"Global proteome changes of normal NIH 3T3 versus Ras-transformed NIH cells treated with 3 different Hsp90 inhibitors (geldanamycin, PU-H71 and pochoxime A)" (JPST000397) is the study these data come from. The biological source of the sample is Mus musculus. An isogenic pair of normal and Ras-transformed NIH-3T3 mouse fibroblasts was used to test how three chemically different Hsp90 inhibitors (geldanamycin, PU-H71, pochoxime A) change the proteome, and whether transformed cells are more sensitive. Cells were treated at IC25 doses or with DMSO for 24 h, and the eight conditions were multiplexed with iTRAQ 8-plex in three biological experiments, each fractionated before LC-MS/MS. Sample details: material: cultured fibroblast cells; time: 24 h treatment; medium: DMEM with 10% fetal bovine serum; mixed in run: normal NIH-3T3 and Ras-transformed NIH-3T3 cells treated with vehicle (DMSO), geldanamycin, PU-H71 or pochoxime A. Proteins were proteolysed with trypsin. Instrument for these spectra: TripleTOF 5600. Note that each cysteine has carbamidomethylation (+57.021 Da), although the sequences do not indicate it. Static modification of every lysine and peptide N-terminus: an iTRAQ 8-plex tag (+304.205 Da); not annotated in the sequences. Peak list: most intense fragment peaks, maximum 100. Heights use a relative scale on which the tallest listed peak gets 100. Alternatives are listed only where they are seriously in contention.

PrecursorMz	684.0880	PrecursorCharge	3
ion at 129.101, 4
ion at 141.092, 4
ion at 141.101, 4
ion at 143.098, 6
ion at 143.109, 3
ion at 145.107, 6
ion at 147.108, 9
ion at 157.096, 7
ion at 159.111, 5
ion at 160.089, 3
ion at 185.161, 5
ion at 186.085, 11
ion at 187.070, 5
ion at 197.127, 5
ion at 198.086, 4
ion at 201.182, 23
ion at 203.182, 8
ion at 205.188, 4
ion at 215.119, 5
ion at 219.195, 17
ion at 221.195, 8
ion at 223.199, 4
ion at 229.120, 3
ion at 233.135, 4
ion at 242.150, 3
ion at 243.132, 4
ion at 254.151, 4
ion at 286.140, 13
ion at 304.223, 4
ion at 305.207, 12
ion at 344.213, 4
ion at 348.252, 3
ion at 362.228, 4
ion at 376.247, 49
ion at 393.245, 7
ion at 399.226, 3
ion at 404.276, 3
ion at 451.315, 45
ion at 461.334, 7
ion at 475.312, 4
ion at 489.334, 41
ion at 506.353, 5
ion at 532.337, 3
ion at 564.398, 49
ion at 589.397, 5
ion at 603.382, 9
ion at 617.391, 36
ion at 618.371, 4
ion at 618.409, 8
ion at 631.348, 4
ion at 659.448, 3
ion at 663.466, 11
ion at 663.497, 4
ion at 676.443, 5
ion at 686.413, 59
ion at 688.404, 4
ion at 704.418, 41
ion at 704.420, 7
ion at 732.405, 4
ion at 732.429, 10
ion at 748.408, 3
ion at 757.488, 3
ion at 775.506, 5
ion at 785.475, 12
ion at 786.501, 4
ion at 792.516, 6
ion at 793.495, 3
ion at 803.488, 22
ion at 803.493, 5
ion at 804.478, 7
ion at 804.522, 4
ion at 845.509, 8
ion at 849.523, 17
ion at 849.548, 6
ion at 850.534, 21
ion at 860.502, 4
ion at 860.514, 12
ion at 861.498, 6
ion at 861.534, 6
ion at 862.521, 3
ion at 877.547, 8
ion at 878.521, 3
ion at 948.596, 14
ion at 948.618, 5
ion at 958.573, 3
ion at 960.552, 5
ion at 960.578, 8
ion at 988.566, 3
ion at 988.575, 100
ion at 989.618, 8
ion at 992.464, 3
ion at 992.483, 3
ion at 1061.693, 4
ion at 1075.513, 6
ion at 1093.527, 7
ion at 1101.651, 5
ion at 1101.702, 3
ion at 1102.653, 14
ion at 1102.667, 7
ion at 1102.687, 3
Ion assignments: 988.575 = b7, 686.413 = b4-H2O, 376.247 = b1, 451.315 = y1, 489.334 = b2, 617.391 = y8²⁺, 603.382 = b3, 960.578 = a7, 461.334 = a2, 704.420 = b4, 775.506 = y4-H2O, 1101.651 = b8, 475.312 = y5²⁺, 1102.687 = y7-NH3, 1101.702 = y7-H2O, 348.252 = a1, 793.495 = y4
Match: AINTLNGLRLQTK [high]
PTMs: only the fixed ones
Chemical formula: C76[13C]14H160N26[15N]2O25
Precursor mass error: -4.8 ppm
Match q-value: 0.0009
Precursor neutral mass: 2049.242 Da
Stretches of unproven order: N6-G7, L10-T12
Probably co-isolated: ALQSVGQIVGEVLK, charge 3, m/z 683.75; its peaks: 564.398 = y2, 663.466 = y3, 792.516 = y4, 803.488 = b5, 860.514 = b6, 948.596 = y6, 988.566 = b7